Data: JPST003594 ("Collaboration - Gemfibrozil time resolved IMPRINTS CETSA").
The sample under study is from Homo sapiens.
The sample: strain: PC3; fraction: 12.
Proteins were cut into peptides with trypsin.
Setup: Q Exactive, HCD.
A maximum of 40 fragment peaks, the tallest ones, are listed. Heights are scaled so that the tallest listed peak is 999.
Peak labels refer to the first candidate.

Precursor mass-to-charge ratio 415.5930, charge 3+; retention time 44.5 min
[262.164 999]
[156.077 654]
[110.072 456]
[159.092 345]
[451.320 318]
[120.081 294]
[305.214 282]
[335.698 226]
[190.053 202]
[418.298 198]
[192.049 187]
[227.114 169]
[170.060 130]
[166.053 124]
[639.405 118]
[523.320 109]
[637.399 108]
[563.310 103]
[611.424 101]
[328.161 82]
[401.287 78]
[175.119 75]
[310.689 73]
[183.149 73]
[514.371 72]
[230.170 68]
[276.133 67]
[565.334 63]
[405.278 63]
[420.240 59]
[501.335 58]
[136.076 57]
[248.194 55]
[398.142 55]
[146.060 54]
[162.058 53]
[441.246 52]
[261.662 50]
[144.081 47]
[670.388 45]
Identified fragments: 175.119 [y_1 +R] | 401.287 [y_3 +LL] | 514.371 [y_4 +I] | 611.424 [y_5 +P] | 563.310 [b_4] | 305.214 [intact tag]
Proposed peptides:
#1 (+304.21)-GGSGAPILLR (0.90)
Cleavages seen: 5 of 9
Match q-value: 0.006
From protein: Persulfide dioxygenase ETHE1, mitochondrial (ETHE1, O95571)
Location: 17-26
Measured neutral mass: 1243.757 Da
Order taken from the database: G1-G4